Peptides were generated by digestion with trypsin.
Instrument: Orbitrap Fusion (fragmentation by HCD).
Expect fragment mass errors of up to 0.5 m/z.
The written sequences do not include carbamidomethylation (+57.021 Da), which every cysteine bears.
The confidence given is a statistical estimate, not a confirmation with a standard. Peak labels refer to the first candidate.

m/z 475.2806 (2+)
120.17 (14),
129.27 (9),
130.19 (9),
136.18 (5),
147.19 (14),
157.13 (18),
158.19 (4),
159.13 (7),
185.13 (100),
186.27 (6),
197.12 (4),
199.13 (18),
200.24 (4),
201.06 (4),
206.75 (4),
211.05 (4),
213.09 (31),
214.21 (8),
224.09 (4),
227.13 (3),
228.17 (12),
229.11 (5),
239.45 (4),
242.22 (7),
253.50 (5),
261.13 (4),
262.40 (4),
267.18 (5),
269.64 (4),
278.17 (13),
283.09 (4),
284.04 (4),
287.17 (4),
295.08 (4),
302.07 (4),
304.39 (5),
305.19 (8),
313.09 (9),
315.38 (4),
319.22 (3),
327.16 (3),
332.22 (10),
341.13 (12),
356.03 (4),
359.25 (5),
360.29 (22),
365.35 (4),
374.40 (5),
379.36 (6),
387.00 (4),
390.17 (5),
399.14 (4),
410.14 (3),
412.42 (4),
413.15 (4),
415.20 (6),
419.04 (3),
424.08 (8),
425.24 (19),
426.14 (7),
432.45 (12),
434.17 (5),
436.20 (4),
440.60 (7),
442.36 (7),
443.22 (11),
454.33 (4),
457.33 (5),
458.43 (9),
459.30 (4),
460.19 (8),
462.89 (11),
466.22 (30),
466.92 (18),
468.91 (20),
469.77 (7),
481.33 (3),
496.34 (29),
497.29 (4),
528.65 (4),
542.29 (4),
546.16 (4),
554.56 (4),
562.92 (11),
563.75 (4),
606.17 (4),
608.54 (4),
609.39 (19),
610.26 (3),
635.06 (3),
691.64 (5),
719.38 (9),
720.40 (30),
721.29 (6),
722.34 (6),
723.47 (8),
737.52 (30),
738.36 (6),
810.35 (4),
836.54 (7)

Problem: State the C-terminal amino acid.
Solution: K, lysine.

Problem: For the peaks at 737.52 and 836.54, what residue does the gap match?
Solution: The gap is 99.02, which matches valine (V), residue mass 99.07.

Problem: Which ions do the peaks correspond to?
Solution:
185.13 → a2+
213.09 → b2+
466.22 → parent-H2O++
720.40 → y6-NH3+
737.52 → y6+
496.34 → y4+
425.24 → y3+
609.39 → y5+
147.19 → y1+
120.17 → immonium F
278.17 → y2+
341.13 → b3+
719.38 → y6-H2O+
836.54 → y7+
426.14 → y3+ isotope
721.29 → y6-NH3+ isotope
738.36 → y6+ isotope
261.13 → y2-NH3+
497.29 → y4+ isotope
454.33 → b4+
610.26 → y5+ isotope

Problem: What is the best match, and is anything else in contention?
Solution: LVQIAFMK
Match confidence: 0.99

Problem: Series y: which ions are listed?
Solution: y1, y2, y3, y4, y5, y6 and y7.

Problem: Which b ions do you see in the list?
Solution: b2, b3 and b4.

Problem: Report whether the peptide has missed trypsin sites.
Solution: No missed sites.

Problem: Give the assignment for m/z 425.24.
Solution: What appears at m/z 425.24 is y3+, namely the last 3 residues (FMK), charge 1+.